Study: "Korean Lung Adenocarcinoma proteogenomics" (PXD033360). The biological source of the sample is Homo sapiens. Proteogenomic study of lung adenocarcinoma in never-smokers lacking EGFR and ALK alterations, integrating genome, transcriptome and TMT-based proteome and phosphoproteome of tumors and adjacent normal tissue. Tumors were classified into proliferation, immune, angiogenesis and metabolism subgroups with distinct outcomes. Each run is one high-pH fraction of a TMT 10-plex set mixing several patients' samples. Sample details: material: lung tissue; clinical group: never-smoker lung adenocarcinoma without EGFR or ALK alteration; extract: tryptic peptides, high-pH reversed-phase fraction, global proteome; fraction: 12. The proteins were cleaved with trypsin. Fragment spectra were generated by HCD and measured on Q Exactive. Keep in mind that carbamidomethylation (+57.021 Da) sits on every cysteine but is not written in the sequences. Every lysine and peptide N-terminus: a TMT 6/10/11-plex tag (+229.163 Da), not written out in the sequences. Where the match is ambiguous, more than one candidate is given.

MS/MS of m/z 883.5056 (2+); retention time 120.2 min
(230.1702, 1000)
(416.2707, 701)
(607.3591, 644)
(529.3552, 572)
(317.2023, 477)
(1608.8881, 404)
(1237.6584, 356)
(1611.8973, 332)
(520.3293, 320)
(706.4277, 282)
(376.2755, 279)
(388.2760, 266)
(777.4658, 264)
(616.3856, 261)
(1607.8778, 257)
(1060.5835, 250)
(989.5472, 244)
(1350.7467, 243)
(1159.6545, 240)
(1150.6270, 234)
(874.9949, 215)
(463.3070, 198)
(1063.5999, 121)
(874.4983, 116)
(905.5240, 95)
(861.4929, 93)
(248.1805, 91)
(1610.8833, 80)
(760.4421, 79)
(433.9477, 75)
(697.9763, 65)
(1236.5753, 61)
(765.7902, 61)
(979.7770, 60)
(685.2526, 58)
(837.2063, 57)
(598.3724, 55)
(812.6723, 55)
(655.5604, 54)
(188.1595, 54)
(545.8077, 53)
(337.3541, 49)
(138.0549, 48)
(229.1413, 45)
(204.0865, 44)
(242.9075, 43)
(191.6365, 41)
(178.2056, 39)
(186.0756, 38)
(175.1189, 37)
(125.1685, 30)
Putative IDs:
* SVLSSGTQAVSGSK (prob. 0.99)
Molecular formula: C69[13C]8H134N18[15N]2O26
Intensity explained: 77%
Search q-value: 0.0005
Source protein: Methylosome protein WDR77 (WDR77, Q9BQA1)
Protein positions: 132-145
Residues whose order the peaks leave open: none
Peak labels:
ion	m/z
intact tag	230.17
b1	317.20
y1	376.28
a2	388.28
b2	416.27
y2	463.31
y3	520.33
b3	529.36
b4-H2O	598.37
y4	607.36
b4	616.39
y5	706.43
b6	760.44
y6	777.47
b7	861.49
precursor-H2O^2+	874.50
precursor-NH3^2+	874.99
y7	905.52
b8	989.55
b9	1060.58
y9	1063.60
y10	1150.63
b10	1159.65
y11	1237.66
y12	1350.75